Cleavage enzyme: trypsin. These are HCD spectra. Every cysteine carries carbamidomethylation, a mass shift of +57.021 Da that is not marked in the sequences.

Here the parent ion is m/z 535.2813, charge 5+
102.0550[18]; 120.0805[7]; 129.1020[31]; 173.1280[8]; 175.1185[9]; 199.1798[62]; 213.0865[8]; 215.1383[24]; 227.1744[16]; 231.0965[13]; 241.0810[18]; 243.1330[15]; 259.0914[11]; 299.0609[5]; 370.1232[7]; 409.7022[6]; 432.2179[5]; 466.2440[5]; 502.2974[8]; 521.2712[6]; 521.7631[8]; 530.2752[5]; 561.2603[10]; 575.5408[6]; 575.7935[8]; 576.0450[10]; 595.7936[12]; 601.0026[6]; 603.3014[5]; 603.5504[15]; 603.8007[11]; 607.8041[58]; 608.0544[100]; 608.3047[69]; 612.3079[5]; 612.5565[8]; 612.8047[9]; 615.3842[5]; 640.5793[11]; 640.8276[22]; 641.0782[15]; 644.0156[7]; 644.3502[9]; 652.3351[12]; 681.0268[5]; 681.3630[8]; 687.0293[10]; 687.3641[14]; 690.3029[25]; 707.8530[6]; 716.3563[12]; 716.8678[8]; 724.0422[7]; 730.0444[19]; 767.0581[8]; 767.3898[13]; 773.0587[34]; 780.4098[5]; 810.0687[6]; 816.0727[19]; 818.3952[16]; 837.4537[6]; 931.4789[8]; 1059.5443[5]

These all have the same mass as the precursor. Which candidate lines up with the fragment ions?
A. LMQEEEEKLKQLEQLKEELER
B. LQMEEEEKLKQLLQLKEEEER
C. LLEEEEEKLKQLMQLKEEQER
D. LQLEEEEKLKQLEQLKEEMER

Selected: C, LLEEEEEKLKQLMQLKEEQER.

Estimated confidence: confident, 99%
Identified fragments: 175.1185 y1+, 432.2179 y3+, 561.2603 y4+, 690.3029 y5+, 818.3952 y6+, 409.7022 y6++, 931.4789 y7+, 466.2440 y7++, 1059.5443 y8+, 530.2752 y8++, 595.7936 y9++, 652.3351 y10++, 780.4098 y12++, 601.0026 y14+++, 644.0156 y15+++, 687.0293 y16+++, 730.0444 y17+++, 773.0587 y18+++, 816.0727 y19+++, 227.1744 b2+, 521.2712 y8-H2O++, 521.7631 y8-NH3++, 707.8530 y11-NH3++, 199.1798 a2+, 102.0550 imm(E), 644.3502 y15+++ 13C, 687.3641 y16+++ 13C